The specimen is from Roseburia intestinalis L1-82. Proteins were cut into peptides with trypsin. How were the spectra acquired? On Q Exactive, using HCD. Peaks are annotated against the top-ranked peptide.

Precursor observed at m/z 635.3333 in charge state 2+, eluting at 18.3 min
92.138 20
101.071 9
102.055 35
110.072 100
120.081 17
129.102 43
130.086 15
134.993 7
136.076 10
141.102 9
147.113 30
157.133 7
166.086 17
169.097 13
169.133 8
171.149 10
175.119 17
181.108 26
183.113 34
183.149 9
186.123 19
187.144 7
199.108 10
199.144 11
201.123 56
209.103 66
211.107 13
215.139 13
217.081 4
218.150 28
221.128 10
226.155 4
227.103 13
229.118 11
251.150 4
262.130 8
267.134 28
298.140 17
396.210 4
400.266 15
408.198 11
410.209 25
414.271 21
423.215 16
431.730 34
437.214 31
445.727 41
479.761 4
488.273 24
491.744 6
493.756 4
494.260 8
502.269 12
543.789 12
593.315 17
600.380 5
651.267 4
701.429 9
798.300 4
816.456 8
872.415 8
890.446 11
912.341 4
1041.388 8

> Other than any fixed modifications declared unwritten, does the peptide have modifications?
Yes. Present: carbamidomethylation on K5.

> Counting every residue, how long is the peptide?
Length: 11 residues.

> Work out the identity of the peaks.
y1 (166.09), y2 (267.13), b2 (209.10), b4 (408.20), b5 (593.32), b7(2+) (410.21), b8 (890.45), b8(2+) (445.73), b9(2+) (502.27), b3-H2O (262.13), b8-NH3(2+) (437.21), b9-NH3(2+) (493.76), b10-H2O(2+) (543.79), a2 (181.11), internal-LT-CO (187.14), internal-PE-CO (199.11), internal-LT (215.14), internal-PE (227.10), internal-PEA (298.14), immonium Q (101.07), immonium E (102.06), immonium H (110.07), immonium F (120.08)

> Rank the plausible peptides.
1) HAAQK(+57.02)PEALTF (fairly confident)

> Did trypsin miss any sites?
Missed cleavages: none.

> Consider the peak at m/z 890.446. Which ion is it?
m/z 890.446 = b8; the first 8 residues (HAAQKPEA), charge 1+.

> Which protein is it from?
Large ribosomal subunit protein uL13 (rplM, C7G8L1), residues 132 to 142.

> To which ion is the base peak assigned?
m/z 110.072 is due to immonium H, that is, the immonium ion of histidine.